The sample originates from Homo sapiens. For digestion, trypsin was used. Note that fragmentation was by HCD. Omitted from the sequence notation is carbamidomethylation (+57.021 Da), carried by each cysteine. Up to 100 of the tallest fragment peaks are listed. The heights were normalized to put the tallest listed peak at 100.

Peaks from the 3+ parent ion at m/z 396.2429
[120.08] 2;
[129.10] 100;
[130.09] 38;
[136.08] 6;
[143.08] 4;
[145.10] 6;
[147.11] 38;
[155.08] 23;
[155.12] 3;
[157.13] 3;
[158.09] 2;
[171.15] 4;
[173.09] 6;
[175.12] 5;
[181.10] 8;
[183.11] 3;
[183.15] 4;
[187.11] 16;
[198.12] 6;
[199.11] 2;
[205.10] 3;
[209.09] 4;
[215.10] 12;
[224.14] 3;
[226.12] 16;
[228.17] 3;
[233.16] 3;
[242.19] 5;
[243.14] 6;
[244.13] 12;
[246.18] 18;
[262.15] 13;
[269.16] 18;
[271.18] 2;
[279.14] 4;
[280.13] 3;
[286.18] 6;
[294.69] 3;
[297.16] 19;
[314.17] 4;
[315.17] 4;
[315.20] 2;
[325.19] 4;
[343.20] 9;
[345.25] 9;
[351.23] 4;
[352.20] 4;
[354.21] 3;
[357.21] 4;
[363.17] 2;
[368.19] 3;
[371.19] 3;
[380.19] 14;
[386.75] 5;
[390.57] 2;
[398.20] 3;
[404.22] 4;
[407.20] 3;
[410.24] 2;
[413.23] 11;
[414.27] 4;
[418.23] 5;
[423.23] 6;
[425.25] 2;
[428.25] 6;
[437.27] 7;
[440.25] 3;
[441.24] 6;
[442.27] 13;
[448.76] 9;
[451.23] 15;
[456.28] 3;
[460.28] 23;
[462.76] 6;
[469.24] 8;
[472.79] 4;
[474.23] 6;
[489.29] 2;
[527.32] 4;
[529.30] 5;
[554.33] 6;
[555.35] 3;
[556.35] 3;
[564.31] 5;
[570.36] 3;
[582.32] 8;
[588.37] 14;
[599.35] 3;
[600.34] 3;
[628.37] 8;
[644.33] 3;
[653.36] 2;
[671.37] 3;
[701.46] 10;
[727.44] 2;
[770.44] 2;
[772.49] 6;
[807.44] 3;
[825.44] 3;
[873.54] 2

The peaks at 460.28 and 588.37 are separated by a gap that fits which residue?
The gap is 128.09, which matches lysine (K), residue mass 128.09.

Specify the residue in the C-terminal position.
It is lysine (K).

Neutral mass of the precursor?
Taking the proton mass 1.00728 off the m/z and then multiplying by 3 gives 1185.707 Da.

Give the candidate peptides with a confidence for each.
1. (carb)-KAATALKDVVK (prob. 99%)

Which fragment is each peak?
147.11 (y1) | 246.18 (y2) | 345.25 (y3) | 460.28 (y4) | 588.37 (y5) | 294.69 (y5 2+) | 701.46 (y6) | 351.23 (y6 2+) | 772.49 (y7) | 386.75 (y7 2+) | 873.54 (y8) | 437.27 (y8 2+) | 472.79 (y9 2+) | 243.14 (b2) | 599.35 (b6) | 129.10 (y1-H2O) | 130.09 (y1-NH3) | 228.17 (y2-H2O) | 442.27 (y4-H2O) | 570.36 (y5-H2O) | 286.18 (y5-NH3 2+) | 226.12 (b2-NH3) | 297.16 (b3-NH3) | 398.20 (b4-NH3) | 469.24 (b5-NH3) | 582.32 (b6-NH3) | 825.44 (b8-NH3) | 413.23 (b8-NH3 2+) | 462.76 (b9-NH3 2+) | 390.57 (prec-NH3 3+) | 244.13 (internal-AAT) | 314.17 (internal-DVV) | 315.17 (internal-AATA) | 343.20 (internal-KDV) | 357.21 (internal-LKD) | 414.27 (internal-TALK) | 428.25 (internal-ALKD) | 456.28 (internal-LKDV)

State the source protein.
Protein disulfide-isomerase A6 (PDIA6, Q15084), residues 67 to 77.